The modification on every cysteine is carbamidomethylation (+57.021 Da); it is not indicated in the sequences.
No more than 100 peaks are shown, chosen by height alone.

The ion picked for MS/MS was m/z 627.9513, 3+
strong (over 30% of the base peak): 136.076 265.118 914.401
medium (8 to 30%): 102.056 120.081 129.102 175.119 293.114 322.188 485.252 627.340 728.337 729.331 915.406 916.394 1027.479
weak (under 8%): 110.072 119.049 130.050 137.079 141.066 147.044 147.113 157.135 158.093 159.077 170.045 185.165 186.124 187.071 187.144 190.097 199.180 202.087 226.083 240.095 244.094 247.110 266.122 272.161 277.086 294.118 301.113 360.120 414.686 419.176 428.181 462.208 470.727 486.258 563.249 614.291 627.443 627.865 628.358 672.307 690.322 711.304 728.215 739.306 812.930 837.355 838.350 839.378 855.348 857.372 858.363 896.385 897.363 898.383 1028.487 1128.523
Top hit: YEGKM[+15.9949]ETLGENEYFR
How sure: 0.99
Modifications: oxidation on M5 | Error: +3.7 ppm | Backbone bonds with an ion: 10 of 14 | From protein: E3 ubiquitin-protein ligase CBL (CBL, P22681) | Stretches of unproven order: Y1-E2, G3-E6
Assignments:
* 102.056 = imm(E)
* 120.081 = imm(F)
* 136.076 = imm(Y)
* 137.079 = imm(Y) iso1
* 158.093 = y1-NH3
* 159.077 = int(EG-CO)
* 175.119 = y1
* 186.124 = int(GK)
* 187.071 = int(EG)
* 226.083 = int(EN-H2O)
* 244.094 = int(EN)
* 265.118 = a2
* 266.122 = a2 iso1
* 272.161 = int(TLG)
* 277.086 = int(M[+15.9949]E)
* 293.114 = b2
* 294.118 = b2 iso1
* 301.113 = int(GEN)
* 322.188 = y2
* 419.176 = b7-H2O++
* 428.181 = b7++
* 485.252 = y3
* 486.258 = y3 iso1
* 614.291 = y4
* 711.304 = y5-NH3
* 728.337 = y5
* 837.355 = b7-H2O
* 839.378 = y6-H2O
* 855.348 = b7
* 857.372 = y6
* 896.385 = y7-H2O
* 897.363 = y7-NH3
* 914.401 = y7
* 915.406 = y7 iso1
* 1027.479 = y8
* 1028.487 = y8 iso1
* 1128.523 = y9

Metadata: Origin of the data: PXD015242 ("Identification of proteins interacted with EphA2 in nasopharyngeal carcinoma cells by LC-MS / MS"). This sample is of Homo sapiens origin. The sample: strain: 5-8F nasopharyngeal carcinoma cell line; material: cell lysate; health: nasopharyngeal carcinoma; extract: anti-EphA2 co-immunoprecipitate, SDS-PAGE in-gel tryptic digest. Digestion enzyme: trypsin. The fragmentation method was HCD, and the measurements were made on Q Exactive.